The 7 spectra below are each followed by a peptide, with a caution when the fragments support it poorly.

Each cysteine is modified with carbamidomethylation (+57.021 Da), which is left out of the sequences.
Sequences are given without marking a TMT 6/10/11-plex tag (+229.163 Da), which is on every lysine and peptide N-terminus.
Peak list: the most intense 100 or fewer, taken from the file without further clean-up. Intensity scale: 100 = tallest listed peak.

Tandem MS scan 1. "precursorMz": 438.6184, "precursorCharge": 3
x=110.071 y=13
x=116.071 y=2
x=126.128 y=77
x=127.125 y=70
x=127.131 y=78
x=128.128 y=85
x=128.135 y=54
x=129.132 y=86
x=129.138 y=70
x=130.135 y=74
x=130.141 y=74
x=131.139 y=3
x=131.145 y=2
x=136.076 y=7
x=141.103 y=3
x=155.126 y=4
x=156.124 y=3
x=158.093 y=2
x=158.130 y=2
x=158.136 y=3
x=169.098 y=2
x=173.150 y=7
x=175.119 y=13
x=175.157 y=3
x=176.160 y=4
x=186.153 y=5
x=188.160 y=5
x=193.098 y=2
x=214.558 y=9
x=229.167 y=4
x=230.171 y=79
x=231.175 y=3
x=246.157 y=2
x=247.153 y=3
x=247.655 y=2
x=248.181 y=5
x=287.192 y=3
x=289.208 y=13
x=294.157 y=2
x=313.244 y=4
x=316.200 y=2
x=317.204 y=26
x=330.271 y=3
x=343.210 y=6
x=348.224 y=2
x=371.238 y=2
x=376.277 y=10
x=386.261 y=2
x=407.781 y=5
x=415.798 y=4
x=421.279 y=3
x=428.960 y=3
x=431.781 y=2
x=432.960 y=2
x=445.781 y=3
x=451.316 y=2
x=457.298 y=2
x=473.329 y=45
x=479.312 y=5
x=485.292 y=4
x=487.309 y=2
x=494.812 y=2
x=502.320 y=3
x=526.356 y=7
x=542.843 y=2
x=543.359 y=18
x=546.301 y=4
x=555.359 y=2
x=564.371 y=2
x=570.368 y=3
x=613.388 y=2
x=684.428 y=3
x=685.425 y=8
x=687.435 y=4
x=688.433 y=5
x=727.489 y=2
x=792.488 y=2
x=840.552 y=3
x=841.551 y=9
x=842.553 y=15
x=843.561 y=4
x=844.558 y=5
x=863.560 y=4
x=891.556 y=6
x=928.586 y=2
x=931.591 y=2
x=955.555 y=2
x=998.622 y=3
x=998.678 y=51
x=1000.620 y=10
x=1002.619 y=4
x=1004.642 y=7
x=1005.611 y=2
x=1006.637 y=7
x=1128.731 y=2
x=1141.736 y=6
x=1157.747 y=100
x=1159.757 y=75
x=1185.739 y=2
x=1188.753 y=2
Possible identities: no reliable match

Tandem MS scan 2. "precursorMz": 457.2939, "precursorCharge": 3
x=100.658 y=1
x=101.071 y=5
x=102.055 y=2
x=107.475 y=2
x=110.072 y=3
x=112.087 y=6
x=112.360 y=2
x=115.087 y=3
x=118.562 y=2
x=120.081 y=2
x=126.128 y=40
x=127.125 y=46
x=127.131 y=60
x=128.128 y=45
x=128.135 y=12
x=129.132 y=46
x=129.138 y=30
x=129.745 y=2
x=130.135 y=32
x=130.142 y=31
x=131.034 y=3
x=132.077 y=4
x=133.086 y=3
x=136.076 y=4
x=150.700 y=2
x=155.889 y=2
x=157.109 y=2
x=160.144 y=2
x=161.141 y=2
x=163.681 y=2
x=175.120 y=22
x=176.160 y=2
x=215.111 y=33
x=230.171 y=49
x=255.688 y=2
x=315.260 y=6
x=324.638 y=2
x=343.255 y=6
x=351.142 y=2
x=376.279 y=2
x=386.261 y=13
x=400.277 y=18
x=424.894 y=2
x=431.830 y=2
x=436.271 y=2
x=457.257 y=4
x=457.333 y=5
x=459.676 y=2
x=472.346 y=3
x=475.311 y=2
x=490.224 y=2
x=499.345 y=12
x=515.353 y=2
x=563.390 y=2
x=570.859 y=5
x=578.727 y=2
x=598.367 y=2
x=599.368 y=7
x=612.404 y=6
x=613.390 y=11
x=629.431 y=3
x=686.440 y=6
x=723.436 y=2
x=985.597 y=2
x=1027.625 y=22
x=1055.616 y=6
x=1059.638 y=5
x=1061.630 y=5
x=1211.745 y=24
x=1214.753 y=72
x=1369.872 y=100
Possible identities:
1) IGVNQPKR (prob. 90%)
PTMs: only the fixed ones
Matched intensity: 71%
Marked peaks: 175.120 y(1), 629.431 y(3), 436.271 y(5)++, 1027.625 y(7), 343.255 b(1), 400.277 b(2), 499.345 b(3), 613.390 b(4), 157.109 y(1)-H2O, 515.353 y(2)-NH3, 612.404 y(3)-NH3, 723.436 b(5)-H2O, 315.260 a(1), 1369.872 precursor, 101.071 imm(Q), 112.087 imm(R-NH3), 230.171 whole tag, 126.128 reporter, 127.125 reporter, 127.131 reporter, 128.128 reporter, 128.135 reporter, 129.132 reporter, 129.138 reporter, 130.135 reporter, 130.142 reporter

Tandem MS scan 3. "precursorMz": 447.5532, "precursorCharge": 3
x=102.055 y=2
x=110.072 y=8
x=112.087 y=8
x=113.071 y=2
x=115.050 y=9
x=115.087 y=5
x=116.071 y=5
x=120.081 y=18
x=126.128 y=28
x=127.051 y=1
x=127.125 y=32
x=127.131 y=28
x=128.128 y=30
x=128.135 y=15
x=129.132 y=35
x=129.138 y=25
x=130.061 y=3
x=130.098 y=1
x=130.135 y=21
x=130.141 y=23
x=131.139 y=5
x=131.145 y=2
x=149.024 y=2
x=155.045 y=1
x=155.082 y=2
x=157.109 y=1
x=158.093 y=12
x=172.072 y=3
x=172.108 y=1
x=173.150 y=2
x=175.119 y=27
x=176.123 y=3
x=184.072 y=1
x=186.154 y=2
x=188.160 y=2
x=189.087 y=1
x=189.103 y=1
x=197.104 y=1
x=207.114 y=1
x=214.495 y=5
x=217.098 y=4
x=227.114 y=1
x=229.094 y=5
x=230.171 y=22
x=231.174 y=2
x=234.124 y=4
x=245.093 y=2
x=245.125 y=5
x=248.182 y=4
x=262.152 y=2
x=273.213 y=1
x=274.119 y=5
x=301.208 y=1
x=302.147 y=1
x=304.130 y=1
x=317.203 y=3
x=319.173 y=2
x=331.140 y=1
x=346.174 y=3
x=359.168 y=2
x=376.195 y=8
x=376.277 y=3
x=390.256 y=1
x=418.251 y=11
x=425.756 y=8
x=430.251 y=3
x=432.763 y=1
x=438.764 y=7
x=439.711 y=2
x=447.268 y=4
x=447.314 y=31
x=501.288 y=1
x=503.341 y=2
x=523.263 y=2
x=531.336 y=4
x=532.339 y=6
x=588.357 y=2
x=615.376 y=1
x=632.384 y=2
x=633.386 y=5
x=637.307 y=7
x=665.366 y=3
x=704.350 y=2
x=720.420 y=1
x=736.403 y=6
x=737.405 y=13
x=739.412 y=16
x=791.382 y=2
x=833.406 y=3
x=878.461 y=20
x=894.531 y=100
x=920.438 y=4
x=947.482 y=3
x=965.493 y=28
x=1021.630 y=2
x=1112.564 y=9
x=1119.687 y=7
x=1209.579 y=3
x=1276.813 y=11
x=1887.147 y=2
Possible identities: no peptide assigned

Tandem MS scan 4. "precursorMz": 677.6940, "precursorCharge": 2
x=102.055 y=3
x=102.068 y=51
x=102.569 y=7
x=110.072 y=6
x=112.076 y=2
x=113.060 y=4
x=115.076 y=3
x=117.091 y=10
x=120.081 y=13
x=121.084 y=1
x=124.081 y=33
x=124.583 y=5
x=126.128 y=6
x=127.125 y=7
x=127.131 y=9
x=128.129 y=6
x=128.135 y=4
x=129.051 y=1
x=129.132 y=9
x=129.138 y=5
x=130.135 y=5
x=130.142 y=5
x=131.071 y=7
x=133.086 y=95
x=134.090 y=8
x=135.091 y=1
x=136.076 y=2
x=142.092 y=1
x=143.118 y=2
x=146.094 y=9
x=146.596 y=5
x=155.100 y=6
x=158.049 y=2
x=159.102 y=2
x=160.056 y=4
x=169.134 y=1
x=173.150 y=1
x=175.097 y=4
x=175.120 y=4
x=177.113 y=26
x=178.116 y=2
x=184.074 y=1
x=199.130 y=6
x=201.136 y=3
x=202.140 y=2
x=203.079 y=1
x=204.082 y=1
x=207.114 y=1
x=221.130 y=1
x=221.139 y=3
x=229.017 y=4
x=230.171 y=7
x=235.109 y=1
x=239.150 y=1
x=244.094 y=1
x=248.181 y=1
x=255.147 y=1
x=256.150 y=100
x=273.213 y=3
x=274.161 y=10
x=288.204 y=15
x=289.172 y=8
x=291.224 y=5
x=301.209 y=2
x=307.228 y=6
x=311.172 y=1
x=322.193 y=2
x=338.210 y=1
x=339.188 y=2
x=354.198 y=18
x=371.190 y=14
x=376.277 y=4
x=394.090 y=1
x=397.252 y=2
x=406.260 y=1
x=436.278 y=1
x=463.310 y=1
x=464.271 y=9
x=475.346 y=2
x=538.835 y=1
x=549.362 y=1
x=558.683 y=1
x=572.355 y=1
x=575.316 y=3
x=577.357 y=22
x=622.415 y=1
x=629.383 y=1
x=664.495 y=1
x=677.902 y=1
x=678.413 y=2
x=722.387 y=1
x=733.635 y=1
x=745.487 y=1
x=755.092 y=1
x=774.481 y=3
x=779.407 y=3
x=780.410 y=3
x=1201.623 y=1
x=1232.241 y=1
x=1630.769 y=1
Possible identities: no confident match

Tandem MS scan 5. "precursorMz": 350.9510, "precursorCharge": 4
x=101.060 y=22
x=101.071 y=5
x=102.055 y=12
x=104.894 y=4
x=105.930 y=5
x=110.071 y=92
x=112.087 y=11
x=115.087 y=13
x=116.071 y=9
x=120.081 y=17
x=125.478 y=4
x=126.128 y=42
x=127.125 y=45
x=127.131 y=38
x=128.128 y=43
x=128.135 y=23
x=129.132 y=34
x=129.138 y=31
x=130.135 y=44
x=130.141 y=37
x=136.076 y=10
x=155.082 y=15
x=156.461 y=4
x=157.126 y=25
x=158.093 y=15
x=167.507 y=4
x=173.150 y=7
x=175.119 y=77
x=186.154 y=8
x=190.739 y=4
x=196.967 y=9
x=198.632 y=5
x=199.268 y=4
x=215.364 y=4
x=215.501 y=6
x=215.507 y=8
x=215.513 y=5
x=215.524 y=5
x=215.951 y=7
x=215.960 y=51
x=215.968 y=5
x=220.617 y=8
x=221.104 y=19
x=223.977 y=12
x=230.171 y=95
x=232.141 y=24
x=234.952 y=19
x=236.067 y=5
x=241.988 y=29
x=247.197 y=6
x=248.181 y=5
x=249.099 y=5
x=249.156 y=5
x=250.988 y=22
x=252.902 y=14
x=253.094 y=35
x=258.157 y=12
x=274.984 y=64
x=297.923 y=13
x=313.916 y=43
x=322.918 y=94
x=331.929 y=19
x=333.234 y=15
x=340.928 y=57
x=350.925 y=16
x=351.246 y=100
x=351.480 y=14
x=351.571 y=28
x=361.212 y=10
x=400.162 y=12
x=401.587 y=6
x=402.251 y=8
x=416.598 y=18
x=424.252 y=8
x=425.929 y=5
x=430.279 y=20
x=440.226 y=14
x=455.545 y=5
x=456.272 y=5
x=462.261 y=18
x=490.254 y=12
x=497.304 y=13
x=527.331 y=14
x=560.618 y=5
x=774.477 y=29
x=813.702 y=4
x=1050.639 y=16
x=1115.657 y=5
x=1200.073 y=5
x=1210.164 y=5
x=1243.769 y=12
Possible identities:
1) MEHQNKR (prob. 55%)
Marked peaks: 175.119 y(1), 774.477 y(4), 456.272 y(5)++, 361.212 b(1), 490.254 b(2), 158.093 y(1)-NH3, 462.261 a(2), 101.071 imm(Q), 102.055 imm(E), 110.071 imm(H), 112.087 imm(R-NH3), 230.171 whole tag, 126.128 reporter, 127.125 reporter, 127.131 reporter, 128.128 reporter, 128.135 reporter, 129.132 reporter, 129.138 reporter, 130.135 reporter, 130.141 reporter

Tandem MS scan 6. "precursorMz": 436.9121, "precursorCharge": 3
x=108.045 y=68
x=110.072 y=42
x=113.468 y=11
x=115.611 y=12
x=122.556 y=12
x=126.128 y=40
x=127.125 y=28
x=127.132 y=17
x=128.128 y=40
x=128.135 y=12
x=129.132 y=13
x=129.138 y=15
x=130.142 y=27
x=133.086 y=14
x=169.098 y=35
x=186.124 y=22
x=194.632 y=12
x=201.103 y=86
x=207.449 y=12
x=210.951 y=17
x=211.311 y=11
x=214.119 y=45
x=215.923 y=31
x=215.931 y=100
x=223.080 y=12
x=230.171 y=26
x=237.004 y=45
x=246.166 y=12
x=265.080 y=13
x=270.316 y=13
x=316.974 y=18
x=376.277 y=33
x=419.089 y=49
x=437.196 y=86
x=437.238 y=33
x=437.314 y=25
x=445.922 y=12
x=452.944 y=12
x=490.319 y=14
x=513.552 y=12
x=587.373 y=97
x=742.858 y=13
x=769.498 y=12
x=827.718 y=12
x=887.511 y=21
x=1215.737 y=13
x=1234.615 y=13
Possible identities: unidentified

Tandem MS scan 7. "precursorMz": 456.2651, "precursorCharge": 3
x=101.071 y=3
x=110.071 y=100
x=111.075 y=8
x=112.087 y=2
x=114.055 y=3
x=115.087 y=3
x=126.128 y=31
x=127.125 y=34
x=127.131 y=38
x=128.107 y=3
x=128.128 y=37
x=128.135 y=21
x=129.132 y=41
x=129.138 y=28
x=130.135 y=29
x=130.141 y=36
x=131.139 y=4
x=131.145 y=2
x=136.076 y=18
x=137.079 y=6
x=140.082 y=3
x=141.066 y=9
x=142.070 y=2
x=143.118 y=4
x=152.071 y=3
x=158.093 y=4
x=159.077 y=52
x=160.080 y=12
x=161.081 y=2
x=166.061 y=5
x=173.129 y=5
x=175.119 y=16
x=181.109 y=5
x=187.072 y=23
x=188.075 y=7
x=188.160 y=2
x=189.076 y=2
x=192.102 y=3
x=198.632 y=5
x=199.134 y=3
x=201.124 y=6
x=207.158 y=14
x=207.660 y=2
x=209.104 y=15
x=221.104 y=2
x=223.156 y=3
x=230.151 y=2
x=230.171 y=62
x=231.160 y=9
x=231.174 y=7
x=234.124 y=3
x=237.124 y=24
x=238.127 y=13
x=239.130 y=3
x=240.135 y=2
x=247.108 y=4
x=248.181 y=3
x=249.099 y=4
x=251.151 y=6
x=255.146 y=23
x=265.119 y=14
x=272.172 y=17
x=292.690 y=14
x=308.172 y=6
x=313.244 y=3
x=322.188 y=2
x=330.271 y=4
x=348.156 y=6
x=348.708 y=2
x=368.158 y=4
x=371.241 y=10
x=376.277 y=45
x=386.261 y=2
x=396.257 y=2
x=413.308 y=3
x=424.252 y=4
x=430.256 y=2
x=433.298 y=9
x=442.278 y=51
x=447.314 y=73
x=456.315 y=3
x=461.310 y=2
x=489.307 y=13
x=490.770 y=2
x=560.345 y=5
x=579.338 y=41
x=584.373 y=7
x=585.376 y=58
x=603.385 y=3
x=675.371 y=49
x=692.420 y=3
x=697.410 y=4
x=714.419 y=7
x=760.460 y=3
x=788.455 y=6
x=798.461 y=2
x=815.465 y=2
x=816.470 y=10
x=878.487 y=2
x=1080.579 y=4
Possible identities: unidentified

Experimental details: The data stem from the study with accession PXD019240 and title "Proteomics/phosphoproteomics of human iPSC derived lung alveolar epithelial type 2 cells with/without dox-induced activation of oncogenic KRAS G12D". In terms of species, the sample is from Homo sapiens. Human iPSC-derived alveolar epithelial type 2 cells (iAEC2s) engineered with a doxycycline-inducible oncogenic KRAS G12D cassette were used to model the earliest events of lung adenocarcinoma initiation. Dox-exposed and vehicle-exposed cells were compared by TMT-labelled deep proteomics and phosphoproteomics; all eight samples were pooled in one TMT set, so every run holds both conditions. Peptides were generated by digestion with trypsin. Acquisition was done on Q Exactive HF-X. These are deconvoluted peaks, so an ion of higher charge, the precursor included, can appear at its 1+ m/z.